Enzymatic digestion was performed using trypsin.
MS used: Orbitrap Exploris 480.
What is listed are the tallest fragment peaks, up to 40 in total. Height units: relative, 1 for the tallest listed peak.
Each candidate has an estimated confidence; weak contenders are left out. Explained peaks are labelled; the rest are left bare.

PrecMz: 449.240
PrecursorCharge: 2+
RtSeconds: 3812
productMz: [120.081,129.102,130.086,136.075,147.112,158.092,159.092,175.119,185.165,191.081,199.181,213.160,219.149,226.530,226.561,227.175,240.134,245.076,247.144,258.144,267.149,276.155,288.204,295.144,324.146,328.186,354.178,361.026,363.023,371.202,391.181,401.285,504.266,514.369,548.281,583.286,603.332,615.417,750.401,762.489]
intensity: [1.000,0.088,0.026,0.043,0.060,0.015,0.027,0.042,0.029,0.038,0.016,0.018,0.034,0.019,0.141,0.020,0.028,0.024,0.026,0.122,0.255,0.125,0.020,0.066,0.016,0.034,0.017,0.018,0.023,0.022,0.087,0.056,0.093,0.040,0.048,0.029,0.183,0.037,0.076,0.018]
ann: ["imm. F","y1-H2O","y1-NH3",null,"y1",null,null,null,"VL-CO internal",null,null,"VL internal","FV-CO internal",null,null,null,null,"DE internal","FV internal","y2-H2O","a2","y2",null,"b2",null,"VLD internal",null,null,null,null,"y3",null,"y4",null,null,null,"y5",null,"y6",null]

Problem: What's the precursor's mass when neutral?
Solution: First m/z − 1.00728, then × 2: 896.465 Da.

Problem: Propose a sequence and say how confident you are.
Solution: FFVLDEK
Reliability: very high

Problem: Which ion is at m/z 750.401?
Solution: m/z 750.401 represents y6, namely the last 6 residues (FVLDEK), charge 1+.

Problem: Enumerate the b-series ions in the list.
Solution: b2.

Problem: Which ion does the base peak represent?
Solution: m/z 120.081 = imm. F; the immonium ion of phenylalanine.